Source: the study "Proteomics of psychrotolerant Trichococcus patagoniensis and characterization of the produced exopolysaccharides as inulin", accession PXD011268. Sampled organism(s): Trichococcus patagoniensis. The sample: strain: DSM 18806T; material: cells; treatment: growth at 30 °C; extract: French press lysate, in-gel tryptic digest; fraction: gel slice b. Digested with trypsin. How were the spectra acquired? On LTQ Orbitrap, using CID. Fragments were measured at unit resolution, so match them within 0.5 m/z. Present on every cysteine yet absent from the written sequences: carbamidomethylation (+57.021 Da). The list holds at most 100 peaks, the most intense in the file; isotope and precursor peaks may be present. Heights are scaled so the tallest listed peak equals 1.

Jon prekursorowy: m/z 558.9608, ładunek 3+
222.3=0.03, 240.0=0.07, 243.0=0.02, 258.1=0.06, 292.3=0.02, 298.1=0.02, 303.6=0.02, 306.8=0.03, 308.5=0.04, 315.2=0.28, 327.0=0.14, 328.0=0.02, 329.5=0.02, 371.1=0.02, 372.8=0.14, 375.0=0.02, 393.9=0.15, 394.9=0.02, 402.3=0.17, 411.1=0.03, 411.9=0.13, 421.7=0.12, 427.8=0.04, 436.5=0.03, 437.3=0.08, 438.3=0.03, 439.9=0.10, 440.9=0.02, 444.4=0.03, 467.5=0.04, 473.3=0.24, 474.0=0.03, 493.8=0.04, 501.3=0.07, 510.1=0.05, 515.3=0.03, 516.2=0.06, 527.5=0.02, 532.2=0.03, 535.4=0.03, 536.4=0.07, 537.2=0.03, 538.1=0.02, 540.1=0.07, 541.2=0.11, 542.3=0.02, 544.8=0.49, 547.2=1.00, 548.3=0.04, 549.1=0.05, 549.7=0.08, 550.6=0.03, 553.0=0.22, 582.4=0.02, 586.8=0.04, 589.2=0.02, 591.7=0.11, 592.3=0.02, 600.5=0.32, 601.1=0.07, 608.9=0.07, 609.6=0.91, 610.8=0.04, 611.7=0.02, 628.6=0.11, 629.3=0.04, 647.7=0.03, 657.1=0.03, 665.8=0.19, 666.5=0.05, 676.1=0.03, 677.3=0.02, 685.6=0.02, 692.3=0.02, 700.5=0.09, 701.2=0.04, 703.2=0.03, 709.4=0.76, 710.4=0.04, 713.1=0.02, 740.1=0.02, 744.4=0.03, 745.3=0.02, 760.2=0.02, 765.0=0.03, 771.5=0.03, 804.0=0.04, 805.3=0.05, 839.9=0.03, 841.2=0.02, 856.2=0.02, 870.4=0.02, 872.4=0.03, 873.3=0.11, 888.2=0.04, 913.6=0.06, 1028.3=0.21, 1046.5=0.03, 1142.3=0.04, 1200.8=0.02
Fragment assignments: 258.1: b_2 | 315.2: y_5++ | 372.8: y_6++ | 402.3: y_3 | 437.3: y_7++ | 473.3: y_12+++ | 544.8: y_9++ | 553.0: precursor-H2O+++ | 600.5: y_10-H2O++ | 609.6: y_10++ | 628.6: b_11-H2O++ | 665.8: y_11++ | 700.5: y_12-H2O++ | 709.4: y_12++ | 744.4: y_6 | 873.3: y_7 | 1046.5: b_9
Candidates, best first:
#1 EQSIESKEDNLVKR: firm
Modified residues: none | Elemental formula: C69H119N21O27 | Explained intensity: 48% | Bond coverage: 8 of 13 | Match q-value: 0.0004 | Organism: Trichococcus patagoniensis | Observed mass: 1673.861 Da